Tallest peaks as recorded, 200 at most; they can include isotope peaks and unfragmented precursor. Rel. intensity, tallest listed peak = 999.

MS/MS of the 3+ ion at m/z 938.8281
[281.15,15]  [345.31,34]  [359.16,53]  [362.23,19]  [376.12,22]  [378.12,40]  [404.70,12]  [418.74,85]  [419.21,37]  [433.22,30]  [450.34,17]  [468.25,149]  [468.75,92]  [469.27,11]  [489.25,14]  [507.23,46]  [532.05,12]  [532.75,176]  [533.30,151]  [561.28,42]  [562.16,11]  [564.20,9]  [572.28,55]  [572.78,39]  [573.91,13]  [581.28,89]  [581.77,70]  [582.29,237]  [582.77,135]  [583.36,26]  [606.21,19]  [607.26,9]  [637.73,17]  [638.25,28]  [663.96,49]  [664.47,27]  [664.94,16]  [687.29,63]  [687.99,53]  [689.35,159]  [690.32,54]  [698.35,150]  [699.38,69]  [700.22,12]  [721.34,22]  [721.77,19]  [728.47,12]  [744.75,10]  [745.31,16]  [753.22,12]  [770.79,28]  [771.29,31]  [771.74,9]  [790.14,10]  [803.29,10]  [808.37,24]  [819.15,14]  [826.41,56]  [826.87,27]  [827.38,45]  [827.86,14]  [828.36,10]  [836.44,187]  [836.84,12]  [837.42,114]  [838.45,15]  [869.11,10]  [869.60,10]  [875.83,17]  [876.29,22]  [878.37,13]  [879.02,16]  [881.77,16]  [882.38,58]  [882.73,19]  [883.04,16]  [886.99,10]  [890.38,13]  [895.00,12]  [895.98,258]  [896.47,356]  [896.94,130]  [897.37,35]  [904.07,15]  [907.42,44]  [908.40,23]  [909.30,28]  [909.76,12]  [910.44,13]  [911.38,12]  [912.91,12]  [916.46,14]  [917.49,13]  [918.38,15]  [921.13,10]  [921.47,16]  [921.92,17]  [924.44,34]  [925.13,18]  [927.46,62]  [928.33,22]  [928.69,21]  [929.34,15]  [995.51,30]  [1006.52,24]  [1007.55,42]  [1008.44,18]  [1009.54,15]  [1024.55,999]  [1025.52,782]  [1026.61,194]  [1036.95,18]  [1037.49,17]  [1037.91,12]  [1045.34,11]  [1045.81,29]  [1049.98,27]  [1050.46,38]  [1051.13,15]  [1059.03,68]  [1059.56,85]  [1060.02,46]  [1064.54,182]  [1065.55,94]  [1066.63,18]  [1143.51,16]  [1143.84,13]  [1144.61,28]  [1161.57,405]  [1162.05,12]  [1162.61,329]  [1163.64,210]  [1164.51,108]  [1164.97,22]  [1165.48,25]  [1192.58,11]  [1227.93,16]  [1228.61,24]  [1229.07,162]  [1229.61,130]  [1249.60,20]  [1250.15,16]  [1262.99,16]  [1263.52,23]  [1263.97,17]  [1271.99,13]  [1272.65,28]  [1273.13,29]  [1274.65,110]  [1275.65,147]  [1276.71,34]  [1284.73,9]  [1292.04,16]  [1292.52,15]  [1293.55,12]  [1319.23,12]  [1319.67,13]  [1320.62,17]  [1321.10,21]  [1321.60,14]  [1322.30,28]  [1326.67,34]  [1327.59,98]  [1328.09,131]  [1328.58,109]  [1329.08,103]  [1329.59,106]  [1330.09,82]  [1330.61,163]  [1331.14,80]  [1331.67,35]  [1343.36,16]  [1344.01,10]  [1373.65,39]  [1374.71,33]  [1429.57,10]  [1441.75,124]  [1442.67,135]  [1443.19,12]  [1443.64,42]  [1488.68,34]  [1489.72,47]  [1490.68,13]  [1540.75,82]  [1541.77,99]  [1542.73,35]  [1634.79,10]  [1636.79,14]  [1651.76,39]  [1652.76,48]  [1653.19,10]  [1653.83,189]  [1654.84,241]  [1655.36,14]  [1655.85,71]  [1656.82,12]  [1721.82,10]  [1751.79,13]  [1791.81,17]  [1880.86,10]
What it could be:
1. [TMTpro]-GAQQFVEVYDVIHPTQPLESPR, 99%
Chemical formula: C121[13C]7H197N31[15N]2O38
Monoisotopic mass: 2813.4673 Da
Error: -1.7 ppm
Source protein: Dimethylglycine oxidase (KY5_1140, A0A291Q3R3)
Taxon: Streptomyces formicae
Precursor neutral mass: 2813.462 Da
Stretches of unproven order: G1-A2, T15-Q16, P17-E19, S20-R22
Annotation: 1024.55 y9, 1025.52 y9 isotope, 1161.57 y10, 896.47 b13++, 1654.84 b12 isotope, 582.29 b8++, 1653.83 b12, 836.44 b5, 1064.54 b7, 532.75 b7++, 1229.07 b19++, 689.35 b4, 533.30 a3, 698.35 y6, 468.25 b6++, 1442.67 b10 isotope, 1441.75 b10, 1274.65 y11, 1065.55 b7 isotope, 581.28 y10++, 418.74 b5++, 1540.75 b11, 699.38 y6 isotope, 1059.03 b16++, 687.29 y12++, 927.46 y8, 690.32 b4 isotope, 359.16 y3, 1652.76 y14 isotope, 561.28 b3, 1007.55 y9-NH3, 1373.65 y12, 1651.76 y14, 1488.68 y13, 1326.67 b9, 1374.71 y12 isotope, 433.22 b2, 1144.61 y10-NH3, 1006.52 y9-H2O, 928.33 y8 isotope, 1008.44 y9-NH3 isotope, 562.16 b3 isotope

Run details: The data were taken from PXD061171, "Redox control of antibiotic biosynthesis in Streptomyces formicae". Sample species: Streptomyces formicae. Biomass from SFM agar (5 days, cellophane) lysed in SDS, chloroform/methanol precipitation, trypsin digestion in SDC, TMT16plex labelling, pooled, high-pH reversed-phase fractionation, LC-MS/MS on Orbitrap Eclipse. Conditions of this sample: material: whole-cell biomass; medium: SFM agar; time: 5 days growth. The proteins were cleaved with trypsin. Which instrument and fragmentation? Orbitrap Eclipse and CID. Fragment masses are of low resolution, good to about 0.5 m/z.